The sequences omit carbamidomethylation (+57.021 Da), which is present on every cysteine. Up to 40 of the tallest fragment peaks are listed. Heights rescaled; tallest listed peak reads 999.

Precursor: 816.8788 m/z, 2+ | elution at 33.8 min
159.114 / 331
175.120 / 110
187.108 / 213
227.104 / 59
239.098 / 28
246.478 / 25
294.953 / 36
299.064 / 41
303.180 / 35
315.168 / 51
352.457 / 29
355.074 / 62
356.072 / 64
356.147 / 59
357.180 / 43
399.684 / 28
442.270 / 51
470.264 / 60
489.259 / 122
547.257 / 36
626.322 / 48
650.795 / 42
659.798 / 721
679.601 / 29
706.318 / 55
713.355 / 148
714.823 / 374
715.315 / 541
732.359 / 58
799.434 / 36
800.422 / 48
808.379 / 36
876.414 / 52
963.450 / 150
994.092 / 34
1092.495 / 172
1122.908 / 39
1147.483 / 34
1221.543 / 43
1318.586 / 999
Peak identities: [(159.114, "a2"), (175.120, "y1"), (187.108, "b2"), (227.104, "internal-PE"), (303.180, "y2"), (315.168, "b3"), (356.147, "internal-PEE"), (489.259, "y3"), (626.322, "y4"), (650.795, "y10-18^2+"), (659.798, "y10^2+"), (713.355, "y5"), (714.823, "y11-18^2+"), (715.315, "y11-17^2+"), (808.379, "parent-17^2+"), (876.414, "y6"), (963.450, "y7"), (1092.495, "y8"), (1221.543, "y9"), (1318.586, "y10")]
Possible peptides:
1. SVQPEESYSHWQR (confidence 0.99)
Backbone bonds with an ion: 11 of 12; From protein: Sulfite oxidase, mitochondrial (SUOX, P51687); Residues whose order the peaks leave open: S1-V2

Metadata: Sample origin: Homo sapiens. The peptide ions were fragmented by HCD.